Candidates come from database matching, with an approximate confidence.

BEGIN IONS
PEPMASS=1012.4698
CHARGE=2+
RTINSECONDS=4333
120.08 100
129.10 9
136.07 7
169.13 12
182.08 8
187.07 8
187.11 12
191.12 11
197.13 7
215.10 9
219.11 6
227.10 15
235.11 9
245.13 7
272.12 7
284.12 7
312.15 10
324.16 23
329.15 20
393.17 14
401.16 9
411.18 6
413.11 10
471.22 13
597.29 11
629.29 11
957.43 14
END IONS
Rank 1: DVGEPVPFPEPPESFAFY (good, 90%)
Elemental formula: C98H130N18O29
Monoisotopic mass: 2022.9251 Da
Precursor error: -0.0 ppm
Cleavages seen: 7 of 17
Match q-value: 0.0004
From protein: Leucine-rich PPR motif-containing protein, mitochondrial (Lrpprc, Q6PB66)
Protein positions: 1363-1380
Protein's organism: Mus musculus
Ions assigned: 120.08 immonium F, 136.07 immonium Y, 169.13 int. PV-28, 182.08 y1, 187.07 int. GE, 187.11 a2, 191.12 int. FA-28, 197.13 int. PV, 215.10 b2, 219.11 int. FA, 227.10 int. EP, 235.11 int. SF, 245.13 int. PF, 272.12 b3, 284.12 int. GEP, 324.16 int. PEP, 329.15 y2, 401.16 b4, 411.18 int. PPES, 471.22 int. PFPE, 597.29 b6, 629.29 int. PPESFA, 957.43 y8

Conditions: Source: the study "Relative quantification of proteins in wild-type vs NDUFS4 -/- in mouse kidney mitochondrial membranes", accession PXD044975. Sample source (organism): Mus musculus. Sample conditions: material: kidney mitochondrial membranes; genotype: Ndufs4 knockout (-/-); health: Leigh syndrome model; time: age 4-5 weeks. Protease used: trypsin. Run on Q Exactive HF, fragmented with HCD.